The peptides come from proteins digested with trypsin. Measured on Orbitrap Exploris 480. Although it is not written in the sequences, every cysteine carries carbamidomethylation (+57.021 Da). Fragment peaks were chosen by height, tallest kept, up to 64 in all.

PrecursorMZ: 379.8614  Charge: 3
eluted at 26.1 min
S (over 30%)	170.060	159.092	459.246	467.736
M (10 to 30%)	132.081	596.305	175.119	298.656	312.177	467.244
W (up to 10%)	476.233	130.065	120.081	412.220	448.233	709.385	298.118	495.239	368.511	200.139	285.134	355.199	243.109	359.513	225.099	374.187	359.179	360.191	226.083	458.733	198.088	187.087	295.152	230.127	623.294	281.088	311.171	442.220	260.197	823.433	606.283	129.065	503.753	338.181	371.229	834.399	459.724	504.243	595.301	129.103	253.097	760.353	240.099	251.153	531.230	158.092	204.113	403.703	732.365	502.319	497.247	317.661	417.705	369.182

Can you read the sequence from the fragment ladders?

Charge 3+ and m/z 379.8614 put the neutral mass of the precursor at 1136.562 Da.

y ions read from the C-terminal end; the starting point is water plus a proton (19.018):
y1 175.119: +156.101 = R
y2 312.177: +137.058 = H
y3 459.246: +147.069 = F
y4 596.305: +137.059 = H
y5 709.385: +113.080 = L/I
y6 823.433: +114.048 = N
What is left from the last y ion to MH+: 314.14 = a gap that may be Q + W (this step gives no order)

These steps get as far as [gap 314.14]NLHFHR, leaving the gaps open. Leu and Ile weigh the same, so both are written L.

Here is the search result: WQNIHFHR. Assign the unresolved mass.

314.14 = WQ (calculated 314.138)
The peptide's calculated mass is 1136.563 Da.

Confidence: 99%
Peak labels:
Imm-F 120.081
y(1)-NH3 158.092
Imm-W 159.092
y(1) 175.119
y(3)++ 230.127
int. QN 243.109
int. IH 251.153
int. HF 285.134
y(2)-NH3 295.152
b(2)-NH3 298.118
y(4)++ 298.656
y(2) 312.177
y(5)++ 355.199
precursor-NH3+++ 374.187
y(6)-NH3++ 403.703
y(6)++ 412.220
y(3)-NH3 442.220
y(3) 459.246
y(7)-NH3++ 467.736
y(4) 596.305
y(5) 709.385
y(6) 823.433